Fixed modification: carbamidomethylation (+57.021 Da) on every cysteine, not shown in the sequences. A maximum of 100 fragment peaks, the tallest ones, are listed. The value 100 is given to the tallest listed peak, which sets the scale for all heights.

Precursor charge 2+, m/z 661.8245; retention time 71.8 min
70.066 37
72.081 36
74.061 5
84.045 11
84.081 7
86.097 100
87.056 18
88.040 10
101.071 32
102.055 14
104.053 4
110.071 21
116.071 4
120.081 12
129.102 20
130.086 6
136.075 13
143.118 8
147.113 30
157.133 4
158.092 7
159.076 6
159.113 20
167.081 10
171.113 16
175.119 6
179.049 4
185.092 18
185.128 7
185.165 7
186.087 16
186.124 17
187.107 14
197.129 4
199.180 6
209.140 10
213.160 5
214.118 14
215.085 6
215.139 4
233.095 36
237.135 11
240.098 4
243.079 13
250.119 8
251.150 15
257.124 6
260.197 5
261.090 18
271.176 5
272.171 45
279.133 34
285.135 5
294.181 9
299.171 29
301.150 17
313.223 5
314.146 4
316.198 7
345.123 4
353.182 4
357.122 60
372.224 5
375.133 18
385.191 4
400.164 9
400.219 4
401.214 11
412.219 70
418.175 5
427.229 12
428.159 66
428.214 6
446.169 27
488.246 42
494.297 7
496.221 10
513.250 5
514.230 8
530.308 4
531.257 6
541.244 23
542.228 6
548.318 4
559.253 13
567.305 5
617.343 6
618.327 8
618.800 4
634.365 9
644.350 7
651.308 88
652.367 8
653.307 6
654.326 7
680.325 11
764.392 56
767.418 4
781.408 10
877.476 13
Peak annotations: immonium P at 70.066, immonium E-H2O at 84.045, immonium L/I at 86.097, immonium N at 87.056, a1 at 102.055, immonium M at 104.053, immonium Y at 136.075, int. AL-CO at 157.133, y1-NH3 at 158.092, y1 at 175.119, int. AL at 185.128, int. NA at 186.087, a2 at 233.095, b2-H2O at 243.079, b2 at 261.090, y2 at 272.171, b3-H2O at 357.122, b3 at 375.133, y3 at 401.214, a4 at 418.175, b4-H2O at 428.159, b4 at 446.169, y4 at 488.246, a5 at 531.257, b5-H2O at 541.244, b5-NH3 at 542.228, b5 at 559.253, y5 at 651.308, parent-NH3++ at 653.307, b6-H2O at 654.326, y6 at 764.392, y7 at 877.476
Proposed peptides:
1) EMNALLYSEPR, probability 0.99
Molecular formula: C57H91N15O19S; Mass error: +0.6 ppm; Explained intensity: 52%; Backbone bonds with an ion: 9 of 10; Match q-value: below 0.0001; From protein: Chlorophyll synthesis pathway protein BchC (CNAG_01558, J9VU15); Protein positions: 5-15
Further peaks fit a co-eluting peptide: LGQQLESASFIK [z=2] - y1 at 147.113, b2 at 171.113, y2 at 260.197, b3 at 299.171, b4 at 427.229, y4 at 494.297, y6 at 652.367, y7 at 781.408

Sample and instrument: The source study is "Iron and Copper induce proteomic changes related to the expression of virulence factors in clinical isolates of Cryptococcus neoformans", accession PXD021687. The origin of the sample is Cryptococcus neoformans VNI. Conditions of this sample: strain: clinical isolate 2807 (VNI); material: cytoplasmic protein extract of yeast cells; medium: minimal medium. For digestion, trypsin was used. Spectrometer: Q Exactive HF.